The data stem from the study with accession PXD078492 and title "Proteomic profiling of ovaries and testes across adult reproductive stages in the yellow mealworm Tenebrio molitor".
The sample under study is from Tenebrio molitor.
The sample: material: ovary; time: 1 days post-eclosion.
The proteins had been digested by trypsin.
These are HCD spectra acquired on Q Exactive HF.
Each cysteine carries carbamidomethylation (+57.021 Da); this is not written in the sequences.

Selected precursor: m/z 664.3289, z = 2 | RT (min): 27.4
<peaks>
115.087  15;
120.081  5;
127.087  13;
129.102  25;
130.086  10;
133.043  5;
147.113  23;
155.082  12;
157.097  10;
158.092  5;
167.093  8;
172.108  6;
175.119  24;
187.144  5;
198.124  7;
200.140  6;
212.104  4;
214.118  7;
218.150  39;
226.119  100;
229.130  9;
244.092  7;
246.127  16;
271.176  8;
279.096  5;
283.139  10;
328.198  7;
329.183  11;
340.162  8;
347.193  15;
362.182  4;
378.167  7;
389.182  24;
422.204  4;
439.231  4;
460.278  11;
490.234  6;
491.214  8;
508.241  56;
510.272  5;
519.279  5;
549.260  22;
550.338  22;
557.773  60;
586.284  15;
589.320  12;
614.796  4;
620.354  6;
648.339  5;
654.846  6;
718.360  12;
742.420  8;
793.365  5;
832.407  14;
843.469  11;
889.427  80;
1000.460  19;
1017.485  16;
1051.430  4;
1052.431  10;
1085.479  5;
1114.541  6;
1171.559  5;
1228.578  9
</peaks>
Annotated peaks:
y1: 147.113
y2: 218.150
y3: 347.193
y4: 460.278
y5: 589.320
y6: 718.360
y7: 832.407
y8: 889.427
y9: 1017.485
y10: 1114.541
y10 2+: 557.773
y11: 1171.559
y11 2+: 586.284
y12: 1228.578
y12 2+: 614.796
b2: 157.097
b3: 214.118
b5: 439.231
y1-NH3: 130.086
y2-H2O: 200.140
y3-H2O: 329.183
y9-NH3: 1000.460
y10-NH3 2+: 549.260
b5-NH3: 422.204
a2: 129.102
GP-CO internal: 127.087
GP internal: 155.082
PQ-CO internal: 198.124
GGP internal: 212.104
PQ internal: 226.119
NE internal: 244.092
GPQ internal: 283.139
GGPQ internal: 340.162
Putative peptide: VGGPQGNEELEAK - near certain
Molecular formula: C55H90N16O22 | Theoretical neutral mass: 1326.6416 Da | Precursor mass error: +1.3 ppm | Intensity explained: 66% | Cleavages seen: 12 of 12 | From protein: phosphoserine transaminase (GEV33_011539, A0A8J6L500) | Residues: 305-317 | Observed mass: 1326.643 Da